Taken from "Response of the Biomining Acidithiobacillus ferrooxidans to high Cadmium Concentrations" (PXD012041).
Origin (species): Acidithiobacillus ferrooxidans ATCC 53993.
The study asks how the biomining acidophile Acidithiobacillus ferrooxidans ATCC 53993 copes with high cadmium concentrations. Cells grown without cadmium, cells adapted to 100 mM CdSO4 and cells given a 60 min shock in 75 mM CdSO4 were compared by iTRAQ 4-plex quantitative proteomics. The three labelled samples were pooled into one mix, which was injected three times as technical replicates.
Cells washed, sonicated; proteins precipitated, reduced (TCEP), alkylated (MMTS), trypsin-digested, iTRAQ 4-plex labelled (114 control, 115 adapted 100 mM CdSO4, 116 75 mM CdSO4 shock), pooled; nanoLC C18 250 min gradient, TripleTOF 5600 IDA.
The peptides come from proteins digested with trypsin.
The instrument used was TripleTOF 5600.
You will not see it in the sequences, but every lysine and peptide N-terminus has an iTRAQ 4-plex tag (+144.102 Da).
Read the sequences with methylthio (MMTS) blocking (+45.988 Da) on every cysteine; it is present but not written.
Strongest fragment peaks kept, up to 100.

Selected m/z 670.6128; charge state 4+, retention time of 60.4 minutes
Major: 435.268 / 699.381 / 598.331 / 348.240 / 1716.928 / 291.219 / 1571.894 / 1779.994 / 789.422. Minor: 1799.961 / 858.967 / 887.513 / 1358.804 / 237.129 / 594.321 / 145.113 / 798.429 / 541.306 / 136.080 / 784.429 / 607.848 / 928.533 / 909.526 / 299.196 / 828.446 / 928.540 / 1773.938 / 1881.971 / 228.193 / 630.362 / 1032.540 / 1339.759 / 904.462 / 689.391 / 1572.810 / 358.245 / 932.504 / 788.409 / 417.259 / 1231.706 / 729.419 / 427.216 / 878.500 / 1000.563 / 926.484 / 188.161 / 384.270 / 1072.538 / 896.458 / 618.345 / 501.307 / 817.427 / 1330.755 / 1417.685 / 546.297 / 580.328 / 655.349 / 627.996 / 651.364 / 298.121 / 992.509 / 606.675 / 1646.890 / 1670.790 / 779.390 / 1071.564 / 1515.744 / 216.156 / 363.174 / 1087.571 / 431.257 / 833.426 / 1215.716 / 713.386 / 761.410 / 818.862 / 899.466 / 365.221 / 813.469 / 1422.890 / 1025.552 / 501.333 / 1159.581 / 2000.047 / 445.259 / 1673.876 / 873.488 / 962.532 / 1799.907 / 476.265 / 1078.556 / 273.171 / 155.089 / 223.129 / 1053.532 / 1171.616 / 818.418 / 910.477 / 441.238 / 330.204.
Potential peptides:
1) AM[+15.9949]LEKDTGKVSGDTVTYSGK (0.90)
Mods: oxidation on M2; Formula: C104[13C]12H195N27[15N]4O38S; Calculated monoisotopic mass: 2678.4284 Da; Explained intensity: 40%; Bond coverage: 9 of 19; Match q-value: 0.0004; Species: Acidithiobacillus ferrooxidans
Peaks accounted for: 291.22 (y1), 348.24 (y2), 417.26 (y3-H2O), 435.27 (y3), 441.24 (y7-H2O++), 476.27 (b3), 546.30 (int(KDTG)), 580.33 (y4-H2O), 594.32 (b13+++), 598.33 (y4), 628.00 (b14+++), 630.36 (int(LEKD)), 699.38 (y5), 928.53 (b6-CH4SO), 932.50 (b14-H2O++), 1032.54 (b16-H2O++), 1053.53 (y9-H2O), 1071.56 (y9), 1358.80 (b9-CH4SO), 1881.97 (b14)